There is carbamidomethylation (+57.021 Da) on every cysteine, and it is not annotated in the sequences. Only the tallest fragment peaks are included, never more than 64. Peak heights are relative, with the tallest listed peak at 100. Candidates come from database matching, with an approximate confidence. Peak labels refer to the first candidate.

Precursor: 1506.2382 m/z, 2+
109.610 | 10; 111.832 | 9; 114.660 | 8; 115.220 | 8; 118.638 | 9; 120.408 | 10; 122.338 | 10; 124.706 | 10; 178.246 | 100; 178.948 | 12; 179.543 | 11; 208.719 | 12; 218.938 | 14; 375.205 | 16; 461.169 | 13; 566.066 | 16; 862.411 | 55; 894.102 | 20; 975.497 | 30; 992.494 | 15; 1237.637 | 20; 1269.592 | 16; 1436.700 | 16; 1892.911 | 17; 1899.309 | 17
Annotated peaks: y(3) = 375.205, y(7) = 862.411, y(8) = 975.497, y(10) = 1237.637
Call: DLETQSEITANLMSQLYVLPNFEMPK, 0.60 or something else, 0.40

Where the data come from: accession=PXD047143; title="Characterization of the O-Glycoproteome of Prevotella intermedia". The biological material was derived from Prevotella intermedia ATCC 25611 = DSM 20706. Sample conditions: strain: ATCC 25611. Peptides were generated by digestion with trypsin. The measurements were made on Orbitrap Fusion Lumos.